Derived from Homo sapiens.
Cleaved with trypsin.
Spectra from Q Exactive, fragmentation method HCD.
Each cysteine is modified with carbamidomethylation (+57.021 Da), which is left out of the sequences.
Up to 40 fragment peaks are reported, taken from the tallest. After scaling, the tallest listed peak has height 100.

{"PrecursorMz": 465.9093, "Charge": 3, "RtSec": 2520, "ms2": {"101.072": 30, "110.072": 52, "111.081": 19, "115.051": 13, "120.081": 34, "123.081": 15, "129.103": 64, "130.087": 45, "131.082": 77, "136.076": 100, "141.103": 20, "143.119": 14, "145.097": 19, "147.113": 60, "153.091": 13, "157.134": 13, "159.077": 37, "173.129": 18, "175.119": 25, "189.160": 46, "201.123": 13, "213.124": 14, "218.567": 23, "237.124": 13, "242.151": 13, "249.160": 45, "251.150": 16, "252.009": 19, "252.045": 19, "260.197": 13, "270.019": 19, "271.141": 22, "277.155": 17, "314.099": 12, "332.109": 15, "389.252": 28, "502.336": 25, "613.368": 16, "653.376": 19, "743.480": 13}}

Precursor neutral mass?
1394.706 Da, found by subtracting 1.00728 from the m/z and multiplying the difference by 3.

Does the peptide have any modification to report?
Yes. What should be reported: a diglycine remnant of ubiquitin on K10.

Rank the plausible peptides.
SADDTYLQLK[GG]K
Match confidence: 99%

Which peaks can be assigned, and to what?
| m/z | ion |
|---|---|
| 101.072 | immonium Q |
| 129.103 | y1-H2O |
| 130.087 | y1-NH3 |
| 131.082 | a2 |
| 136.076 | immonium Y |
| 147.113 | y1 |
| 159.077 | b2 |
| 314.099 | internal DDT-H2O |
| 332.109 | internal DDT |
| 389.252 | y2 |
| 502.336 | y3 |
| 613.368 | y4-NH3 |
| 743.480 | y5 |

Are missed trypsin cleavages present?
No.

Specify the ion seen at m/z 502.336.
The ion y3 gives the peak at m/z 502.336; it corresponds to the last 3 residues (LKK), charge 1+.